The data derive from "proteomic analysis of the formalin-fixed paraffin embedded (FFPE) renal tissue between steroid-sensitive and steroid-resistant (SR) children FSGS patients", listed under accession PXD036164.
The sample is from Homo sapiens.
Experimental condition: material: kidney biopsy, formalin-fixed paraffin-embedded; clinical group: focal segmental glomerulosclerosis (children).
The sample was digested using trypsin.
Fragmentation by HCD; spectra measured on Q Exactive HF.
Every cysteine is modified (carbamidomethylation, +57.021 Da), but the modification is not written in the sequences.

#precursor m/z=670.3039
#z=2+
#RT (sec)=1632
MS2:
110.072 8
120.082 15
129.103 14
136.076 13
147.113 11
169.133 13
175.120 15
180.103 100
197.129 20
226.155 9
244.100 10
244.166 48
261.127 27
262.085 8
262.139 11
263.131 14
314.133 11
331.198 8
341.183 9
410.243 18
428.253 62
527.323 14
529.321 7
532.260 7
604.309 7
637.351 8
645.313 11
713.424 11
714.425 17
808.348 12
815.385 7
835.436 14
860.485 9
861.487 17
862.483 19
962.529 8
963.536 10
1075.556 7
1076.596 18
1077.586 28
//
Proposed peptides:
#1 KAW[Dioxidation]NNQVCCK 25%
#2 another sequence or form 75%
Observed mass: 1338.593 Da
Labelled peaks: 129.103 (y1-H2O+), 808.348 (y6+), 147.113 (y1+), 532.260 (b4+)